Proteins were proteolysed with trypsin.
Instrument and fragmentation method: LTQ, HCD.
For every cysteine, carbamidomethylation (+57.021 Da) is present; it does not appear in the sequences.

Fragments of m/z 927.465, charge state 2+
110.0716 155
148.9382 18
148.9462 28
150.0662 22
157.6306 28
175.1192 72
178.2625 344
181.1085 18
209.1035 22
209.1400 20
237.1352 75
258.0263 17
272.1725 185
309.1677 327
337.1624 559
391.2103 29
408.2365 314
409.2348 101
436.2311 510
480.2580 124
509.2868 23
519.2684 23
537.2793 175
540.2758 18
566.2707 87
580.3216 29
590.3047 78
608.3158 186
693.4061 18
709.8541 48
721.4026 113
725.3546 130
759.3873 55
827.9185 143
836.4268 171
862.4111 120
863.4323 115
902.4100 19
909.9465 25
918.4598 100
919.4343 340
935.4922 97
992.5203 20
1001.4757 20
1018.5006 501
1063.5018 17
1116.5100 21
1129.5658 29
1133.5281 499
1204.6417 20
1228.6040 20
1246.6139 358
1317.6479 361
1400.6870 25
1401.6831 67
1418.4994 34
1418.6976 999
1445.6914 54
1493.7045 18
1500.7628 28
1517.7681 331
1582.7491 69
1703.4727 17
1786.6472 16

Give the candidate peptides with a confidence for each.
GAAHVTAIDVGHGQMHPR (prob. 99%)

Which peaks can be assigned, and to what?
y1 175.1192, y2 272.1725, y3 409.2348, y4 540.2758, y6 725.3546, y7 862.4111, y8 919.4343, y9 1018.5006, y10 1133.5281, y11 1246.6139, y12 1317.6479, y13 1418.6976, y13++ 709.8541, y14 1517.7681, y14++ 759.3873, y15++ 827.9185, y16++ 863.4323, b4 337.1624, b5 436.2311, b6 537.2793, b7 608.3158, b8 721.4026, b9 836.4268, b10 935.4922, b11 992.5203, b15 1445.6914, b16 1582.7491, y8-NH3 902.4100, y9-NH3 1001.4757, y10-NH3 1116.5100, y11-H2O 1228.6040, y13-H2O 1400.6870, y13-NH3 1401.6831, b6-H2O 519.2684, b7-H2O 590.3047, a4 309.1677, a5 408.2365, a6 509.2868, a7 580.3216, a8 693.4061, precursor-H2O++ 918.4598, internal AH-CO 181.1085, internal AH 209.1035, internal HV-CO 209.1400, internal HV 237.1352, imm H 110.0716

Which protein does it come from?
Hemolysin protein (tlyA, Q2KBR4), residues 105 to 122.

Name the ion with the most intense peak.
The peak at m/z 1418.6976 is assigned to y13, which represents the last 13 residues (TAIDVGHGQMHPR), charge 1+.